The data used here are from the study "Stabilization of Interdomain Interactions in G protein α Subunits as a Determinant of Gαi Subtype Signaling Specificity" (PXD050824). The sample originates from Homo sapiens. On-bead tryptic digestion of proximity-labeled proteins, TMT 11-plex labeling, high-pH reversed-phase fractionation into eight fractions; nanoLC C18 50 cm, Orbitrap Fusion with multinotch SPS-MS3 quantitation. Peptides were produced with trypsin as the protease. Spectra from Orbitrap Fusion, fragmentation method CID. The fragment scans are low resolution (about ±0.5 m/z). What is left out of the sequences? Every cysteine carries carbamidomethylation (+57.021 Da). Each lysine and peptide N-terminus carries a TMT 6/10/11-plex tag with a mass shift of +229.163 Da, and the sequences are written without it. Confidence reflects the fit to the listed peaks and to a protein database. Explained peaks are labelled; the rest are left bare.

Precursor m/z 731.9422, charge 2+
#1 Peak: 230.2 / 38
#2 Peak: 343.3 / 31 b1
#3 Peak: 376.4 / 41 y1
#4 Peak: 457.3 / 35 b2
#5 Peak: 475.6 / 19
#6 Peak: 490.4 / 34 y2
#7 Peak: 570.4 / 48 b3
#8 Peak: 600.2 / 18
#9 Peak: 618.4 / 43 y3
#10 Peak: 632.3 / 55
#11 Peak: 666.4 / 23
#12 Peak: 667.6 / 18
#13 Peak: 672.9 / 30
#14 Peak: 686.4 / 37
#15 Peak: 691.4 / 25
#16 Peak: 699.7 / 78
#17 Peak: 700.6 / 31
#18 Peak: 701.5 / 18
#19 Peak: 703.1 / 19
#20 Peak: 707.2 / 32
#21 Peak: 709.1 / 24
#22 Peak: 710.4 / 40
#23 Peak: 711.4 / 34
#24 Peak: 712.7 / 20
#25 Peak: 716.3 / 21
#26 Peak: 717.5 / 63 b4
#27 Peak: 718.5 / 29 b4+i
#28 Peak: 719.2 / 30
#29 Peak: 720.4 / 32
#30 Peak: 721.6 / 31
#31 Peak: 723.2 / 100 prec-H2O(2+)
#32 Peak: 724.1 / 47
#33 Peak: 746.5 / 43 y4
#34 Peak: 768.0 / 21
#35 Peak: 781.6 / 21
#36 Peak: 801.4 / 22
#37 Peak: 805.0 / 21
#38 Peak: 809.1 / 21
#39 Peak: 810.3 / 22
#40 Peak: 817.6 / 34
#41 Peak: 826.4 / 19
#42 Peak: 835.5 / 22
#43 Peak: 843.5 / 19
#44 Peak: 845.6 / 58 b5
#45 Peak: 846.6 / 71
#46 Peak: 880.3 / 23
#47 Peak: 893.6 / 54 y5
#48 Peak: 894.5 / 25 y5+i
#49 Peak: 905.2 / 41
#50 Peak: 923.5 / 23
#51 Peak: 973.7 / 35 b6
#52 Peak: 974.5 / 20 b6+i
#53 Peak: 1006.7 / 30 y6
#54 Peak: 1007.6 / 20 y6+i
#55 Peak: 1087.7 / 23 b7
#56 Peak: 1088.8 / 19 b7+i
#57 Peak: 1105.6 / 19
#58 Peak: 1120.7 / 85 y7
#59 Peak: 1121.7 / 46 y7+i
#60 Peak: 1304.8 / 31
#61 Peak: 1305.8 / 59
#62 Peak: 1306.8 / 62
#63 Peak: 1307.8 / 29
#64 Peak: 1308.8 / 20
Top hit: INLFQQNK
Confidence in the match: secure, 99%
PTMs: only the fixed ones; Monoisotopic mass: 1461.8709 Da; Precursor mass error: -0.7 ppm; Matched intensity: 40%; Bonds covered: 7 of 7; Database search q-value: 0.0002; Taxon: Homo sapiens; Neutral mass: 1461.870 Da